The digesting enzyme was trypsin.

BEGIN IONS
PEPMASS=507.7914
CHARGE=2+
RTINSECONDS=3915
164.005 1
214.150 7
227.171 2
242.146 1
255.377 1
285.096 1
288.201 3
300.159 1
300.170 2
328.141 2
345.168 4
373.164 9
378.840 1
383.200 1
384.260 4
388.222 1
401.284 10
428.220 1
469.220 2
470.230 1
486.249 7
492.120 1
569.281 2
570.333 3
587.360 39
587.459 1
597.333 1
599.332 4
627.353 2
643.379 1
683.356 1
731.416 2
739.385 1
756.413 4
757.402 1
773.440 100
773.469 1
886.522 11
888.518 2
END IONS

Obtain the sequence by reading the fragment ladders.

Given a precursor m/z of 507.7914 and a charge of 2+, the neutral mass equals 1013.568 Da.

The y series is read from the C-terminus and starts from water plus a proton (19.018):
y2 288.201: +269.183 = maybe L/I + R; order not shown
y3 401.284: +113.083 = L/I
y4 587.360: +186.076 = W
y5 773.440: +186.080 = W
y6 886.522: +113.082 = L/I
What is left from the last y ion to MH+: 128.05 = A with the terminal +57.02

Combined: (cam)-ALWWL<269.183>. These steps give only the mass of each gap. Read L as L or I.

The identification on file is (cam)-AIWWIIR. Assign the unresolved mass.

IR weighs 269.185, for the gap of 269.183.
Its calculated mass is 1013.581 Da, and the precursor gives 1013.568.

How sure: good, 90%
Fragment ions:
y2 288.201
y3 401.284
y4 587.360
y5 773.440
y6 886.522
b2 242.146
y3-NH3 384.260
y4-NH3 570.333
y5-NH3 756.413
int IW 300.170
int WW-CO 345.168
int WW 373.164
int IWW 486.249
int IWWI 599.332